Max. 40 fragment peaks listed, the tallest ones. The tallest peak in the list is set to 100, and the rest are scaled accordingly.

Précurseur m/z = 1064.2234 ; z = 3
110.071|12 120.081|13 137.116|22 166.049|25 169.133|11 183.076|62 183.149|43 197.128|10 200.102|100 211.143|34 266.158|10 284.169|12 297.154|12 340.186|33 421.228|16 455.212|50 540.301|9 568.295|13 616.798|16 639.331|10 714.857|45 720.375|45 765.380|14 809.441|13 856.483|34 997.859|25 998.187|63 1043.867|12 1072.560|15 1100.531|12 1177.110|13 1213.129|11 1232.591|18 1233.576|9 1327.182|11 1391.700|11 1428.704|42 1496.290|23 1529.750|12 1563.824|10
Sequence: AQPLEDLAGLK[Label:13C(6)15N(2)]ELFQTPVC[Carbamidomethyl]TDK[Label:13C(6)15N(2)]PTTHEK[Label:13C(6)15N(2)] (0.90)
PTMs: a heavy SILAC label on K11, carbamidomethylation on C19, a heavy SILAC label on K22 and a heavy SILAC label on K28 | Molecular formula: C121[13C]18H224N30[15N]6O46S | Calculated monoisotopic mass: 3189.6442 Da | Share of listed intensity explained: 87% | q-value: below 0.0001 | Protein: Proliferation marker protein Ki-67 (MKI67, P46013) | Residues: 1461-1488 | Taxon: Homo sapiens | Precursor neutral mass: 3189.648 Da | Order not fixed by the main ion series: A1-Q2, L4-A8, G9-Q15, P17-V18, T20-D21, P23-T25, E27-K28
Ions assigned:
110.071|12(H immonium) 120.081|13(F immonium) 137.116|22(y1-H2O) 166.049|25(?) 169.133|11(int PV-CO) 183.076|62(b2-NH3) 183.149|43(int PL-CO) 197.128|10(int PV) 200.102|100(b2) 211.143|34(int PL) 266.158|10(y2-H2O) 284.169|12(y2) 297.154|12(b3) 340.186|33(int PLE) 421.228|16(y3) 455.212|50(int PLED) 540.301|9(?) 568.295|13(int PLEDL) 616.798|16(y10²⁺) 639.331|10(int PLEDLA) 714.857|45(y12²⁺) 720.375|45(y6) 765.380|14(y13²⁺) 809.441|13(?) 856.483|34(y7) 997.859|25(y26³⁺) 998.187|63(y26³⁺+i) 1043.867|12(?) 1072.560|15(y9) 1100.531|12(?) 1177.110|13(y20²⁺) 1213.129|11(?) 1232.591|18(y10) 1233.576|9(?) 1327.182|11(?) 1391.700|11(?) 1428.704|42(y12) 1496.290|23(y26²⁺) 1529.750|12(y13) 1563.824|10(?)

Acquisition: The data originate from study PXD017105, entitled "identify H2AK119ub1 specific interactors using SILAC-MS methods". Sampled organism(s): Homo sapiens. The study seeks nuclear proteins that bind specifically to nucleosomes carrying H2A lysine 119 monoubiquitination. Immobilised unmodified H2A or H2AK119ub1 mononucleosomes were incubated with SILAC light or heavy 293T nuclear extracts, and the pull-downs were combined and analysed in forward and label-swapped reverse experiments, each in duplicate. Conditions of this sample: strain: HEK293T; material: nuclear extract pull-down; extract: mononucleosome pull-down, in-gel digest; bait: H2AK119ub1 mononucleosome and unmodified H2A mononucleosome mixed. The sample was digested using trypsin. Data were collected with HCD fragmentation on Q Exactive.